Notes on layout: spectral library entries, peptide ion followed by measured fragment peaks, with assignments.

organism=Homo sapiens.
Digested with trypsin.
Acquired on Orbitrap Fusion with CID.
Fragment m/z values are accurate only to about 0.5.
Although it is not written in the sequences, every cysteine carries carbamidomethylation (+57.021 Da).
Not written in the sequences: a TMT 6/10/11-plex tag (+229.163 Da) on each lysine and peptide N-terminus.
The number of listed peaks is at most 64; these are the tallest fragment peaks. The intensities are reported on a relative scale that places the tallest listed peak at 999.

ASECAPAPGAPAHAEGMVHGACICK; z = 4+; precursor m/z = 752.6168
```
248.12: 70
376.20: 157 "y1"
377.25: 58
423.23: 109
535.54: 75
536.27: 175 "y2"
537.49: 62
566.99: 87
571.21: 62
585.05: 118
586.07: 82
609.06: 179
623.03: 200
651.28: 95
652.36: 152
653.19: 89
657.37: 59
666.51: 150
667.27: 96
677.30: 141 "b4"
698.13: 999 "y18(3+)"
700.14: 65
701.12: 94
701.96: 113
710.08: 213 "b20(3+)"
710.76: 83
720.35: 139 "a5"
722.17: 183
723.31: 101
724.34: 270 "b13(2+)"
731.30: 87
733.57: 117
734.28: 65
746.39: 142
757.61: 83
758.44: 101
766.80: 95
781.47: 107 "y12(2+)"
787.08: 91
794.26: 52
802.20: 187
802.90: 186
809.40: 59 "y4"
849.97: 93 "y13(2+)"
880.48: 61 "y5"
916.42: 384 "b7"
917.43: 132 "b7+i"
922.41: 65
923.44: 74
924.51: 55
934.09: 580 "y15(2+)"
937.45: 66 "y6"
940.28: 142
941.00: 74
967.35: 54 "b18(2+)"
997.94: 88 "y17(2+)"
1004.56: 258
1012.37: 76
1013.07: 86
1046.55: 725 "y18(2+)"
1049.54: 119
1050.67: 155
1130.83: 79 "y20(2+)"
1141.47: 80 "b10"
```
Certainty: 99%

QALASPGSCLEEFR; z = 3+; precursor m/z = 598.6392
```
322.11: 78 "y2"
350.73: 127
376.23: 164
377.22: 54
447.22: 71
451.22: 96 "y3"
471.35: 61
473.19: 92
474.42: 87
475.36: 67
496.76: 53
538.68: 109 "y9-H2O(2+)"
539.37: 55
542.21: 224 "b9-H2O(2+) or b3"
547.88: 999 "y9(2+)"
560.59: 63
562.22: 65 "y4-H2O"
563.26: 58
569.55: 79
570.56: 71
577.71: 62
578.86: 54
580.36: 269 "y4"
582.97: 55
586.69: 396
588.18: 79
589.63: 206
590.33: 61
591.22: 224 "y10(2+)"
592.73: 941 "p-H2O(3+)"
607.69: 99 "b10(2+)"
608.50: 74
613.31: 353 "b4"
614.51: 94 "b4+i"
618.59: 58
630.36: 78
635.20: 58
640.08: 172
644.31: 78
660.34: 80
661.17: 56
663.34: 57 "b11-H2O(2+)"
664.66: 81
665.66: 114
672.41: 137 "b11(2+) or a5"
673.47: 95
674.35: 67
678.87: 53
682.44: 68 "b5-H2O"
693.38: 73 "y5"
697.67: 118
700.34: 833 "b5"
701.32: 289 "b5+i"
709.48: 53
715.75: 162
716.47: 107
721.31: 61
736.99: 145 "b12(2+)"
753.94: 117
810.48: 135 "b13(2+)"
853.38: 101 "y6"
854.37: 56
886.09: 80
1094.43: 95 "y9"
```
Certainty: 99%

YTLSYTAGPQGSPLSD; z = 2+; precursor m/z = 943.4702
```
431.21: 321 "y4"
452.17: 79
510.36: 87
518.23: 102 "y5"
607.35: 135 "b3"
693.72: 65
694.41: 138 "b4"
728.25: 95
761.15: 68
776.94: 106
780.82: 72
788.04: 65
789.44: 85
800.29: 269 "y8"
803.27: 115
828.62: 115
833.29: 67
839.35: 85 "b5-H2O or y9-H2O"
857.34: 944 "y9"
865.61: 97
876.69: 142
885.33: 67
898.37: 72
910.79: 87
919.50: 105
922.23: 110
925.61: 94
926.43: 181
928.19: 438 "y10"
929.12: 76 "y10+i"
931.52: 94
933.37: 90
934.45: 177 "p-H2O(2+)"
958.48: 353 "b6"
979.99: 108
995.72: 80
1014.61: 101
1029.47: 999 "y11 or b7"
1034.19: 72
1044.08: 130
1049.64: 78
1074.71: 71
1086.53: 249 "b8"
1092.02: 93
1124.49: 77
1128.72: 69
1132.04: 104
1134.93: 71
1142.17: 622
1153.47: 100
1161.90: 108
1189.86: 73
1213.75: 99
1224.12: 107
1260.32: 74
1279.48: 77 "y13"
1295.56: 124
1311.56: 153 "b10"
1364.09: 82
1455.74: 723 "b12"
1456.69: 79 "b12+i"
1526.70: 68
1527.69: 125
1656.83: 90
```
Certainty: 99%

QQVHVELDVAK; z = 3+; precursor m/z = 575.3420
```
230.17: 43
331.24: 58
347.76: 92
361.65: 328 "b4(2+)"
362.30: 58
376.29: 281 "y1"
377.25: 49 "y1+i"
397.27: 49
411.29: 196 "b5(2+)"
434.63: 45
435.29: 172
436.19: 43
444.25: 72
446.35: 29
447.28: 610 "y2"
448.32: 72 "y2+i"
457.25: 29
461.65: 51
473.35: 42
474.30: 26
475.82: 556 "b6(2+)"
476.73: 30
486.33: 36 "b2"
508.31: 38
518.43: 77
520.60: 25
521.95: 69
531.35: 29
532.40: 385 "b7(2+)"
546.34: 242 "y3"
547.44: 44 "y3+i"
554.17: 63
556.39: 29
557.45: 146 "a3"
558.38: 44
563.81: 30
566.18: 107
566.97: 38
569.45: 217 "p-H2O(3+)"
585.34: 106 "b3"
589.89: 999 "b8(2+)"
590.87: 28
604.67: 29
610.25: 49
611.36: 29
613.41: 50
625.47: 125
630.82: 25
639.42: 622 "b9(2+)"
660.65: 35
661.37: 267 "y4"
662.36: 72 "y4+i"
665.23: 25
675.00: 330 "b10(2+)"
676.13: 27
693.18: 25
722.35: 91 "b4"
723.33: 34 "b4+i"
774.40: 169 "y5"
775.39: 49 "y5+i"
785.32: 26
903.51: 163 "y6"
904.43: 43 "y6+i"
1002.50: 34 "y7"
```
Certainty: 99%